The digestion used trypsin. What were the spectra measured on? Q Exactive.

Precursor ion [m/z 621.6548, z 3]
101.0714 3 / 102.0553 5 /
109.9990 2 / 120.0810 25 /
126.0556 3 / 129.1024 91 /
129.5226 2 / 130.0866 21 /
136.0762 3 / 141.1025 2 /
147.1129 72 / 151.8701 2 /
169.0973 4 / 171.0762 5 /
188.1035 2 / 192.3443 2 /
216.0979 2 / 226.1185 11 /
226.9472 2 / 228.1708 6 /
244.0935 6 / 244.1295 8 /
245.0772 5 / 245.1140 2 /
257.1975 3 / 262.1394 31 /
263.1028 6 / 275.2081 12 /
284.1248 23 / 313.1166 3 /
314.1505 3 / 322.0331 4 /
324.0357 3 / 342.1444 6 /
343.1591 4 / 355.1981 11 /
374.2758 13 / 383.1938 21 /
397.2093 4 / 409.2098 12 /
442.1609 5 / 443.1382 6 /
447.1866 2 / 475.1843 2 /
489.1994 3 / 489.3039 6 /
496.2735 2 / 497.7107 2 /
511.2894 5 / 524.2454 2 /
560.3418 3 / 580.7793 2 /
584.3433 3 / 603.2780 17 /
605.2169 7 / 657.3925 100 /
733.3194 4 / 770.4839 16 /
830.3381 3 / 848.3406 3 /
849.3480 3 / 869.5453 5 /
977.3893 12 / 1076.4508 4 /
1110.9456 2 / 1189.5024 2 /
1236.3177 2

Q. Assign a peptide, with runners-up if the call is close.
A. QSDEYKNEVLPADVKK, 0.99

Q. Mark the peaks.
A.
657.3925 → y6+
129.1024 → y1-H2O+
147.1129 → y1+
284.1248 → internal-PAD
383.1938 → internal-PADV
130.0866 → y1-NH3+
770.4839 → y7+
374.2758 → y3+
977.3893 → b8-NH3+
275.2081 → y2+
605.2169 → b5-H2O+
244.0935 → internal-NE
489.3039 → y4+
228.1708 → internal-VK
443.1382 → b4-NH3+
511.2894 → internal-PADVK
102.0553 → imm(E)
245.0772 → internal-DE
869.5453 → y8+
442.1609 → b4-H2O+
397.2093 → internal-LPAD
343.1591 → internal-NEV
733.3194 → b6-H2O+
169.0973 → internal-PA
1076.4508 → b9-NH3+
257.1975 → y2-H2O+
313.1166 → b3-H2O+
136.0762 → imm(Y)
489.1994 → b8-NH3++
101.0714 → a1+
848.3406 → b7-NH3+
560.3418 → y5+
216.0979 → b2+
188.1035 → a2+
497.7107 → b8++
141.1025 → internal-PA-CO